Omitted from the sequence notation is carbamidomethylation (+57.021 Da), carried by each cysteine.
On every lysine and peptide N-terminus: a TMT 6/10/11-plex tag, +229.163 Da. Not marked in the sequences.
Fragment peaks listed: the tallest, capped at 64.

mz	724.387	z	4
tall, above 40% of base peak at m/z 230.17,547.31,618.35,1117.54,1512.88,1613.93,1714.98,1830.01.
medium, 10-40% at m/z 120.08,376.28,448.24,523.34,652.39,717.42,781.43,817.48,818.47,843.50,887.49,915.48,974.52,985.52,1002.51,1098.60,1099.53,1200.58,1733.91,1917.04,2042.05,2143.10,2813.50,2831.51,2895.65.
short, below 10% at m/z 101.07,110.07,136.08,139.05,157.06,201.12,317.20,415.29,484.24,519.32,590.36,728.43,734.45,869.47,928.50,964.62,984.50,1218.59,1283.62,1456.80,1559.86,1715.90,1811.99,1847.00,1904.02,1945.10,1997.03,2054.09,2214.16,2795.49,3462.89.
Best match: SIVSVM(ox)DSDTTGKLGFEEFK selected as M+1
Reliability: fairly high
Chemical formula: C120[13C]12H212N25[15N]3O41S | Calculated monoisotopic mass: 2892.5399 Da | Explained intensity: 42% | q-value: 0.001 | Protein match: Calpain small subunit 2 (CAPNS2, Q96L46) | Location: 126-145 | Observed mass: 2893.519 Da (M+1 peak)
Peak identities: y11 (1714.98) | whole tag (230.17) | y12 (1830.01) | y9 (1512.88) | y10 (1613.93) | y2 (523.34) | y1 (376.28) | y6 (985.52) | y3 (652.39) | y4 (781.43) | y13 (1917.04) | b15-H2O^2 (974.52) | F immonium (120.08) | y7 (1098.60) | y5 (928.50) | y16-CH4SO (2214.16) | y8^2 (728.43) | b1 (317.20) | y12-H2O (1811.99)

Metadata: The biological material was derived from Homo sapiens. Sample conditions: material: esophageal biopsy; multiplexed: Barrett's esophagus, paired adjacent normal and non-Barrett's control biopsies. Proteins were proteolysed with trypsin. The measurements were made on Q Exactive HF-X. Fragment peaks have been charge-reduced to 1+ wherever their charge could be determined.